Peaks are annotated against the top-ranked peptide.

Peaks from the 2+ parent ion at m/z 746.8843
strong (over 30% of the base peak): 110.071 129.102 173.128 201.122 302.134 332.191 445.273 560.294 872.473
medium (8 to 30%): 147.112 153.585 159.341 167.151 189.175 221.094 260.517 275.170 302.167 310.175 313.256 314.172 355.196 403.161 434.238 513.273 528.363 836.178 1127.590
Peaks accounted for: y1 = 147.11; y4 = 445.27; y9 = 872.47; b2 = 201.12; b3 = 302.17; y1-H2O = 129.10; y12-CH4SO = 1127.59; b4-H2O = 355.20; a2 = 173.13
ID: TVTAM[Oxidation]TGAEGLAQVK (good)
Calculated monoisotopic mass: 1491.7603 Da
Precursor error: -4.2 ppm
Matched intensity: 45%
Bond coverage: 5 of 14
Measured neutral mass: 1491.754 Da
Order taken from the database: T1-V2, A4-T6, G7-L11, A12-V14

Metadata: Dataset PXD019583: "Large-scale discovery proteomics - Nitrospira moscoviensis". The origin of the sample is Nitrospira moscoviensis. Experimental condition: run type: fraction series; strain: M-1; genome: NZ_CP011801.1; material: cells; medium: NOB mineral salts medium with nitrite; setting: membrane bioreactor, steady state; extract: soluble protein fraction, high pH reversed-phase fractionated; fraction: high pH fraction 4. The protease here was trypsin. Acquisition instrument: Q Exactive.